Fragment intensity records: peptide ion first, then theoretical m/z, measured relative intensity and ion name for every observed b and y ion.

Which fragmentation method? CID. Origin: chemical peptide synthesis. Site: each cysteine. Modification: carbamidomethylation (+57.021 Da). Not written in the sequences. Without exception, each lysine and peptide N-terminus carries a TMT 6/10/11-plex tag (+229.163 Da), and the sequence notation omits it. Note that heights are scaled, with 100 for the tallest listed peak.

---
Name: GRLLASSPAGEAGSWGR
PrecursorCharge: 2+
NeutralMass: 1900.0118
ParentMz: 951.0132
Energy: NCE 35
Mz: [418.220, 443.293, 445.709, 494.236, 505.252, 506.311, 541.830, 556.377, 562.273, 570.340, 616.786, 633.310, 634.862, 669.461, 670.380, 673.328, 698.891, 729.870, 740.498, 742.407, 762.353, 807.921, 819.374, 827.530, 835.447, 863.957, 890.411, 914.562, 987.464, 1011.615, 1074.496, 1082.652, 1139.673, 1161.528, 1232.565, 1268.716, 1339.753, 1345.650, 1396.775, 1458.734, 1483.807, 1614.835, 1669.886, 1726.907]
height: [6.7, 15.0, 1.7, 3.3, 5.0, 1.7, 1.7, 5.0, 8.3, 6.7, 5.0, 100.0, 23.3, 8.3, 13.3, 3.3, 8.3, 8.3, 20.0, 20.0, 8.3, 13.3, 11.7, 13.3, 13.3, 40.0, 3.3, 73.3, 33.3, 5.0, 13.3, 10.0, 13.3, 18.3, 23.3, 83.3, 16.7, 21.7, 5.0, 30.0, 6.7, 1.7, 5.0, 28.3]
assignment: ["y3+", "b2+", "y9++", "y10++", "y4+", "b8++", "b9++", "b3+", "y5+", "b10++", "y13++", "y6+", "b11++", "b4+", "b12++", "y14++", "b13++", "y15++", "b5+", "b14++", "y7+", "y16++", "y8+", "b6+", "b15++", "b16++", "y9+", "b7+", "y10+", "b8+", "y11+", "b9+", "b10+", "y12+", "y13+", "b11+", "b12+", "y14+", "b13+", "y15+", "b14+", "y16+", "b15+", "b16+"]

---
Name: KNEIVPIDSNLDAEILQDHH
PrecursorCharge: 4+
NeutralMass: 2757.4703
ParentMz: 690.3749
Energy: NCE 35
Mz: [293.136, 381.698, 408.163, 415.760, 446.220, 472.302, 481.738, 521.837, 536.221, 539.252, 570.363, 587.428, 595.794, 626.905, 649.305, 652.815, 727.935, 762.389, 784.956, 841.498, 858.913, 868.474, 891.432, 899.012, 908.447, 934.530, 943.598, 962.469, 964.989, 999.051, 1042.666, 1055.593, 1077.496, 1190.580]
height: [3.0, 3.0, 3.0, 6.0, 1.0, 14.0, 6.0, 100.0, 10.0, 4.0, 2.0, 2.0, 2.0, 26.0, 34.0, 1.0, 12.0, 22.0, 56.0, 24.0, 8.0, 8.0, 17.0, 20.0, 1.0, 6.0, 2.0, 13.0, 1.0, 46.0, 9.0, 8.0, 19.0, 1.0]
assignment: ["y2+", "y6++", "y3+", "b3++", "y7++", "b4++", "y8++", "b5++", "y4+", "y9++", "b6++", "b1+", "y10++", "b7++", "y5+", "y11++", "b9++", "y6+", "b10++", "b11++", "y15++", "b19+++", "y7+", "b12++", "y16++", "b13++", "b4+", "y8+", "y17++", "b14++", "b5+", "b15++", "y9+", "y10+"]

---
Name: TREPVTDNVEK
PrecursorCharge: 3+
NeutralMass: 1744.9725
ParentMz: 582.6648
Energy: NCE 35
Mz: [244.163, 308.684, 331.218, 376.276, 406.745, 457.269, 487.319, 505.318, 514.782, 565.816, 571.804, 604.387, 616.362, 621.338, 685.859, 718.430, 812.483, 833.457, 934.504, 1028.557, 1130.625]
height: [2.0, 4.0, 2.0, 11.0, 3.0, 4.0, 3.0, 26.0, 100.0, 3.0, 13.0, 7.0, 1.0, 12.0, 11.0, 33.0, 1.0, 3.0, 2.0, 2.0, 2.0]
assignment: ["b2++", "b3++", "b1+", "y1+", "b5++", "b6++", "b2+", "y2+", "b7++", "y8++", "b8++", "y3+", "b3+", "b9++", "b10++", "y4+", "b5+", "y5+", "y6+", "b7+", "y8+"]

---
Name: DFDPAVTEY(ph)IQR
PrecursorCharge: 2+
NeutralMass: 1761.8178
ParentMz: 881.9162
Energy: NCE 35
Mz: [345.197, 416.262, 445.194, 492.266, 607.292, 659.291, 704.345, 775.382, 788.334, 874.451, 889.382, 975.498, 988.450, 1059.487, 1104.541, 1156.540, 1271.567, 1347.571, 1418.635, 1460.655, 1588.713]
height: [8.0, 1.0, 1.0, 4.0, 100.0, 6.0, 2.0, 7.0, 4.0, 7.0, 7.0, 2.0, 4.0, 5.0, 3.0, 92.0, 3.0, 2.0, 3.0, 1.0, 2.0]
assignment: ["b1+", "y3+", "y6++", "b2+", "b3+", "y4+", "b4+", "b5+", "y5+", "b6+", "y6+", "b7+", "y7+", "y8+", "b8+", "y9+", "y10+", "b9+", "y11+", "b10+", "b11+"]

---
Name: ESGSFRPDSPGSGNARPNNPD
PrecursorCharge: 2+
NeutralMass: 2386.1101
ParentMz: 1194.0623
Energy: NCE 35
Mz: [590.298, 598.276, 737.367, 747.832, 783.374, 802.879, 893.468, 897.417, 916.448, 954.439, 964.974, 971.444, 1014.960, 1021.996, 1041.471, 1079.017, 1098.492, 1105.548, 1127.544, 1282.577, 1494.657, 1604.750]
height: [1.0, 1.0, 1.0, 6.0, 2.0, 1.0, 6.0, 1.0, 4.0, 2.0, 4.0, 2.0, 20.0, 2.0, 2.0, 12.0, 10.0, 100.0, 15.0, 64.0, 5.0, 1.0]
assignment: ["b4+", "y12++", "b5+", "y15++", "y7+", "b14++", "b6+", "y8+", "b16++", "y9+", "b17++", "y19++", "y20++", "b18++", "y10+", "b19++", "y11+", "b8+", "b20++", "y13+", "y15+", "b14+"]